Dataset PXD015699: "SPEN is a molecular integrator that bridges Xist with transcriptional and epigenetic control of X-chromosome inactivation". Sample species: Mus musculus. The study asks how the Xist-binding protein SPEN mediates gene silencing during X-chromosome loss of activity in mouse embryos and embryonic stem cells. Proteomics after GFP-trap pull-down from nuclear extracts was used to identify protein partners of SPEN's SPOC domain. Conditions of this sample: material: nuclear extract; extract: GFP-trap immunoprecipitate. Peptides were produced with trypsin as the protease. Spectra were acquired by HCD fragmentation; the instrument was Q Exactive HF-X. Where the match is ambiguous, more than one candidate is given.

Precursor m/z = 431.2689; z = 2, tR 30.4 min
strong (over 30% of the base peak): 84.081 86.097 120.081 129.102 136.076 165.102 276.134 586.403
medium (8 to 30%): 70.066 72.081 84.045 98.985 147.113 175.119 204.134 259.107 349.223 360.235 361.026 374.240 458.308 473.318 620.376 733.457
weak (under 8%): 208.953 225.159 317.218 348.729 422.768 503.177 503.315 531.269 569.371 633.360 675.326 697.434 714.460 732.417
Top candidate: FQILGRK, 98%
Mods: none | Species: Mus musculus
Labelled peaks: 120.08 is immonium F, 129.10 is y1-H2O, 84.08 is immonium K-NH3, 86.10 is immonium L/I, 586.40 is y5, 276.13 is b2, 473.32 is y4, 147.11 is y1, 259.11 is b2-NH3, 349.22 is y6-NH3^2+, 360.24 is y3, 84.05 is immonium Q-NH3, 697.43 is y6-NH3, 714.46 is y6, 569.37 is y5-NH3